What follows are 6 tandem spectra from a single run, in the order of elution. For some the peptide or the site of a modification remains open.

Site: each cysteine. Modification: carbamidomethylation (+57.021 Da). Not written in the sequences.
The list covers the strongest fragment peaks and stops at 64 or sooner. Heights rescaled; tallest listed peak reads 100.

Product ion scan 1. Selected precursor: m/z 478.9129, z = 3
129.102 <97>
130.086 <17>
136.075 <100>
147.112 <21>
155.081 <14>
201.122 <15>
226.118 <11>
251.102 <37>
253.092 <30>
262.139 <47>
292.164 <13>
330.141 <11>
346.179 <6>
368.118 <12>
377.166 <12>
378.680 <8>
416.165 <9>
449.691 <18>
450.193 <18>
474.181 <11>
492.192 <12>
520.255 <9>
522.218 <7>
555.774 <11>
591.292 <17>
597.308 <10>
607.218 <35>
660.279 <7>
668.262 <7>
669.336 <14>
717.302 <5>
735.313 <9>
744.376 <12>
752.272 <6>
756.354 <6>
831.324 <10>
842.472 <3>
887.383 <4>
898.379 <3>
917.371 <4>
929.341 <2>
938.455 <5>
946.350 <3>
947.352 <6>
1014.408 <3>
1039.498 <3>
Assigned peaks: y11++ (591.292); y13++ (669.336); b2 (155.081); y6 (744.376); y10++ (555.774); y5 (597.308); y9++ (520.255); b8++ (346.179); y8 (938.455); y9 (1039.498)
Peptide: PGVAATGHFDAVHR
Confidence: fairly confident
Elemental formula: C63H95N21O18 | Share of listed intensity explained: 14% | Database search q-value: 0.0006 | Protein match: Conserved transmembrane protein (MSMEI_4186, I7FPJ5)

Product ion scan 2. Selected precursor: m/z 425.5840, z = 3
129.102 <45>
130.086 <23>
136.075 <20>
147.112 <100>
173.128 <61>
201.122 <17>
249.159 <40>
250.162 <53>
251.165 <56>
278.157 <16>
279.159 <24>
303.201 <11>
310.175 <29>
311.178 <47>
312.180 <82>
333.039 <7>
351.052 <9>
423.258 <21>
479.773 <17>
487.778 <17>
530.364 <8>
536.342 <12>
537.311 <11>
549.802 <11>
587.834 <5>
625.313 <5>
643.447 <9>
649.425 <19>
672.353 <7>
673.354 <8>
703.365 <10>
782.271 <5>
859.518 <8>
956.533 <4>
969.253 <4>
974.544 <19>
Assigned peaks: y1 (147.112); a2 (173.128); y1-H2O (129.102); y1-NH3 (130.086); y9 (974.544); b2 (201.122); y9++ (487.778); y10++ (537.311); y3 (303.201); y6 (643.447); y8 (859.518); y5 (530.364); y11++ (587.834); y9-H2O (956.533)
Peptide: VTVDTDLKVVGK via the M+1 peak
Confidence: confident
Elemental formula: C56H100N14O19 | Share of listed intensity explained: 40% | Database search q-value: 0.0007 | Protein match: Carbon monoxide dehydrogenase subunit G (CoxG) family protein (MSMEG_0749, A0QQG7)

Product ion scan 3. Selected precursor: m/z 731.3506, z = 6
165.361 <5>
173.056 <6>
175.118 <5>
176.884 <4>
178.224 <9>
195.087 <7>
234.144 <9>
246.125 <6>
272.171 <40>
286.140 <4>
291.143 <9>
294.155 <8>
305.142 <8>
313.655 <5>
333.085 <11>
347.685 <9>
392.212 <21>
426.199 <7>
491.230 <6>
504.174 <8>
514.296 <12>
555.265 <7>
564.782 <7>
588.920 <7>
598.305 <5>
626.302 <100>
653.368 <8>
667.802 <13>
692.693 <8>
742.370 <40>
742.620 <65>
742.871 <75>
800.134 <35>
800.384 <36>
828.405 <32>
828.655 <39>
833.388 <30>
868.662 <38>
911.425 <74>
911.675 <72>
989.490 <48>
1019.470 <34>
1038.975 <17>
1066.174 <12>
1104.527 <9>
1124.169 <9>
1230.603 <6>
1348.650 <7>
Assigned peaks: b6 (626.302); b9 (911.425); y25+++ (989.490); y2 (272.171); y4 (514.296); y27+++ (1066.174); int(GDC) (333.085); b3 (294.155); int(DCLD) (504.174); b6-NH3++ (305.142); y10++ (564.782); b2 (195.087); b5 (555.265); a6 (598.305); b6++ (313.655); y1 (175.118); int(LGD) (286.140)
Peptide: GHVFNALGDCLDDPGYGKDFEHWSIHRKPPAFSDLEPR via the M+3 peak
Confidence: fairly confident
Elemental formula: C197H283N55O58S | Share of listed intensity explained: 35% | Protein match: ATP synthase subunit beta (atpD, A0R200)

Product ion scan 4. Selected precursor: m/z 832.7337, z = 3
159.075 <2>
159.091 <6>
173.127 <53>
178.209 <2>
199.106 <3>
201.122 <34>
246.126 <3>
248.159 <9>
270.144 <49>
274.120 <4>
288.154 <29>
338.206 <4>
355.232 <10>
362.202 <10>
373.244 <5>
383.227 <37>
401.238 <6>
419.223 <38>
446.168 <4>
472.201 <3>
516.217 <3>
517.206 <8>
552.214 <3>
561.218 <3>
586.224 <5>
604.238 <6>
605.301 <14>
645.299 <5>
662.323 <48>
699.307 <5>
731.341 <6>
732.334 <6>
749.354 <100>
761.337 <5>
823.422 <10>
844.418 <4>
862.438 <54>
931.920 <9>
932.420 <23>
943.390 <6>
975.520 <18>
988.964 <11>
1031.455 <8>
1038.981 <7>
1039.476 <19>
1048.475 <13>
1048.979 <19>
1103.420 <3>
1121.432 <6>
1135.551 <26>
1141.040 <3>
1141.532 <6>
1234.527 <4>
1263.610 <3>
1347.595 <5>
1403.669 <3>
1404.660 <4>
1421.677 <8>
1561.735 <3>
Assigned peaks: y7 (749.354); y8 (862.438); a2 (173.127); b3-H2O (270.144); y6 (662.323); y4 (419.223); b4-H2O (383.227); b2 (201.122); b3 (288.154); y10 (1135.551); y20++ M+1 (1048.979); y20-H2O++ (1039.476); y9 (975.520); y5 (605.301); y20++ (1048.475); y3 (362.202); y2 (248.159); y13 (1421.677); int(PTSCA) (517.206); y7-NH3 (732.334); int(PTSCAS) (604.238); b4 (401.238); imm(W) (159.091); y7-H2O (731.341); a4 (373.244); y6-NH3 (645.299); int(CL) (274.120); y13-NH3 (1404.660); int(PTSC) (446.168); int(CL-CO) (246.126); y15-H2O (1561.735); y11 (1263.610); y13-H2O (1403.669); int(PT) (199.106); int(AS) (159.075)
Peptide: SISLPTSCASAGTQCLISGWGNTK
Confidence: confident
Elemental formula: C104H170N30O37S2 | Share of listed intensity explained: 81% | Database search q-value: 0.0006 | Protein match: Serine protease 1 (PRSS1, P00760)

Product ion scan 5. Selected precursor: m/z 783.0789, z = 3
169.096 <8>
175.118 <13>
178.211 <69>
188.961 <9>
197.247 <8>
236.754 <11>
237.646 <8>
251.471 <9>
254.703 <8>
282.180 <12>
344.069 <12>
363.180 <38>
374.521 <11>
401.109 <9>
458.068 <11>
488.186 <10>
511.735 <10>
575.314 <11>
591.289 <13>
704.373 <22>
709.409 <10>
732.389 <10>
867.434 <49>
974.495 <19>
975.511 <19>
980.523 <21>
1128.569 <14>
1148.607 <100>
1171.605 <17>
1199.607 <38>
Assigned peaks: y10 (1148.607); y7 (867.434); b12 (1199.607); y3 (363.180); y6 (704.373); y8 (980.523); b9 (974.495); b11 (1128.569); y1 (175.118); y5 (591.289); int(PAL) (282.180); b15-NH3++ (732.389); int(AP) (169.096)
Peptide: IRVEFQSGGPGAPALYLLDGMR
Confidence: fairly confident
Elemental formula: C105H167N29O30S | Share of listed intensity explained: 59% | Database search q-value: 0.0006 | Protein match: Esterase (MSMEI_6230, I7GFQ8)

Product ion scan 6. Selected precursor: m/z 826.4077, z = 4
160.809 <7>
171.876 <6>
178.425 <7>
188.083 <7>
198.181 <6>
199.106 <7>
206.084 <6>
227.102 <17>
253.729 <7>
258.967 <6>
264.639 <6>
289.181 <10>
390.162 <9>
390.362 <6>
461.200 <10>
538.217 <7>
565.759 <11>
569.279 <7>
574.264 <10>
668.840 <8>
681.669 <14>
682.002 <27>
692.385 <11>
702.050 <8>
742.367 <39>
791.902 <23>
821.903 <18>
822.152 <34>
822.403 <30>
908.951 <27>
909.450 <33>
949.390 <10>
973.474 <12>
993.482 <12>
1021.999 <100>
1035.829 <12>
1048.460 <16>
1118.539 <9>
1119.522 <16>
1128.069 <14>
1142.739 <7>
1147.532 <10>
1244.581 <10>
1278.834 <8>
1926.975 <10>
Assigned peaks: y17++ (1021.999); y12++ (742.367); p-NH3++++ (822.152); y15++ M+1 (909.450); p-NH3++++ M+1 (822.403); y17+++ M+1 (682.002); y15++ (908.951); y13++ (791.902); p-H2O++++ (821.903); int(PE) (227.102); b10 (1048.460); y9-NH3 (1119.522); y17+++ (681.669); y19++ (1128.069); y16++ (973.474); y5 (692.385); y4++ (289.181); int(PEYA) (461.200); b11 (1147.532); b9 (949.390); y9-H2O (1118.539); int(PEY) (390.162); y11++ (668.840); int(PT) (199.106)
Peptide: QAADQNADLVVLPEYAVFTVPTMDDRFVR with a sodium ion in place of a proton (+21.982 Da); the site is not settled
Confidence: tentative

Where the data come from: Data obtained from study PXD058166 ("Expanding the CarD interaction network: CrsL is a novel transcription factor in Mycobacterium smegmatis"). The sample analysed here came from Mycolicibacterium smegmatis. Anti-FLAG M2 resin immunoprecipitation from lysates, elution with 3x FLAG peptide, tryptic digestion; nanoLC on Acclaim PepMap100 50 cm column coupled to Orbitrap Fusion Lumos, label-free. Sample details: material: cells; genotype: ApeB-FLAG; treatment: anhydrotetracycline induction; dose: 10 ng/mL anhydrotetracycline; time: stationary phase (24 h); medium: Middlebrook 7H9 with 0.2% glycerol and 0.05% Tween 80; extract: anti-FLAG immunoprecipitation eluate. Enzyme used for proteolysis: trypsin. Instrument used: Orbitrap Fusion Lumos. Fragmentation used: HCD.